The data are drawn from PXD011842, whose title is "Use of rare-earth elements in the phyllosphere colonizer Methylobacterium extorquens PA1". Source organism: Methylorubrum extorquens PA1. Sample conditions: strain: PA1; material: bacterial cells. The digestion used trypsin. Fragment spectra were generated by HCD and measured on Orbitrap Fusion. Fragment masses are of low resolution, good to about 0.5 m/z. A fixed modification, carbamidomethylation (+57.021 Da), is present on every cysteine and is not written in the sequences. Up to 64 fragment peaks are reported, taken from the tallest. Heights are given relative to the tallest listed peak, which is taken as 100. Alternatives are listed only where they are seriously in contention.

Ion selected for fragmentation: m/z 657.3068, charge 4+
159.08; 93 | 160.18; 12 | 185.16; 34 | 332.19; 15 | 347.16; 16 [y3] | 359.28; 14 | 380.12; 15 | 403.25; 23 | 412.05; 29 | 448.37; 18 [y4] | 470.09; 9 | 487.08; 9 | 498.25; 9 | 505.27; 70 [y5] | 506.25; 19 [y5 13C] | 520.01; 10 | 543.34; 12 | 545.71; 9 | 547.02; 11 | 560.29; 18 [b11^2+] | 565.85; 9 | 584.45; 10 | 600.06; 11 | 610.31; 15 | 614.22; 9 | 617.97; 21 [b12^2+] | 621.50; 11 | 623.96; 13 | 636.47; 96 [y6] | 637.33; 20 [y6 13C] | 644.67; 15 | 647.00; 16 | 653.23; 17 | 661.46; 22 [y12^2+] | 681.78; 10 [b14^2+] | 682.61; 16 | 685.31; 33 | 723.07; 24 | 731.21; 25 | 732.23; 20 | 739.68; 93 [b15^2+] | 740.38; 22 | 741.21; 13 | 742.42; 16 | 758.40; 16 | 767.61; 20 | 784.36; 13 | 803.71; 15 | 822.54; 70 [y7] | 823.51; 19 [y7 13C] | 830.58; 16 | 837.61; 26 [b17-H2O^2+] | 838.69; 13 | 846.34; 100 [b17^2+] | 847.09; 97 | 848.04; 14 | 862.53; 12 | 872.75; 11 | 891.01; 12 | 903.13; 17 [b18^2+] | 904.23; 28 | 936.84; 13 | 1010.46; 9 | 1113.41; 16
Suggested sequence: TGAGLHEHCGVDAGDVDIWMGTLSK (confidence 99%)
Molecular formula: C111H172N32O38S2 | Calculated monoisotopic mass: 2625.1952 Da | Mass error: +1.1 ppm | Intensity explained: 41% | Bonds covered: 11 of 24 | Organism: Methylorubrum extorquens | Residues whose order the peaks leave open: T1-V11, V16-D17, L23-K25